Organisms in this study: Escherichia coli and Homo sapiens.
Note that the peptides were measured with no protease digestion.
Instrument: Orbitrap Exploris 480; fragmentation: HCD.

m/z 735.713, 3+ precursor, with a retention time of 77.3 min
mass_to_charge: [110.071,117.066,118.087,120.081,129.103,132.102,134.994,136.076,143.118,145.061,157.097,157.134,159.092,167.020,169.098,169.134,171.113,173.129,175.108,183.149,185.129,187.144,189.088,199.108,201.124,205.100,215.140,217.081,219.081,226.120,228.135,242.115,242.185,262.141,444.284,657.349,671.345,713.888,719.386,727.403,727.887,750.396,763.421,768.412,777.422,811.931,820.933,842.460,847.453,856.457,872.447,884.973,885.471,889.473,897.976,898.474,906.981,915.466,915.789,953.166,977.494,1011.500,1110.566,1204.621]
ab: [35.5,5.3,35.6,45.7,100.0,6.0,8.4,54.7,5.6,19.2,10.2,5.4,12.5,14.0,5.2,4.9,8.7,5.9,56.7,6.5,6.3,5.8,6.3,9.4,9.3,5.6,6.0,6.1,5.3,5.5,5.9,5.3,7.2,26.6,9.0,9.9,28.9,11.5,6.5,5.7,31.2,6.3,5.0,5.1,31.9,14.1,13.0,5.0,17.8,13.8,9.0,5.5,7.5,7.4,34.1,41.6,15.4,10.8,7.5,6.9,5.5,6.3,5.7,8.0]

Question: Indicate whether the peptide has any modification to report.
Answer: Modifications to report: none.

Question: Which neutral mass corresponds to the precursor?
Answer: A neutral mass of 2204.117 Da follows from (m/z − 1.00728) × 3.

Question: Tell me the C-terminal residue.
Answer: Residue: valine (V).

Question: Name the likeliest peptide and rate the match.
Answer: KLTTPTYGDLNHLVSATMSGV (confidence 0.99)

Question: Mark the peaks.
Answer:
118.087  y_1
175.108  y_2
262.141  y_3
242.185  b_2
444.284  b_4
977.494  b_9
1204.621  b_11
671.345  b_12++
727.887  b_13++
777.422  b_14++
820.933  b_15++
856.457  b_16++
906.981  b_17++
157.097  y_2-H2O
768.412  b_14-H2O++
811.931  b_15-H2O++
847.453  b_16-H2O++
897.976  b_17-H2O++
898.474  b_17-NH3++
117.066  SG-CO internal
145.061  SG internal
171.113  TP-CO internal
187.144  LT-CO internal
199.108  TP internal
215.140  LT internal
219.081  MS internal
228.135  LN internal
110.071  imm. H
136.076  imm. Y

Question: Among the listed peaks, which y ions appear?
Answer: y1, y2 and y3.

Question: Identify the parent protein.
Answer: Tubulin beta-4A chain (TUBB4A, P04350, Homo sapiens), residues 216 to 236 (other genes whose proteins hold it: 5).

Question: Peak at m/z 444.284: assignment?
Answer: The ion b_4 gives the peak at m/z 444.284; it corresponds to the first 4 residues (KLTT), charge 1+.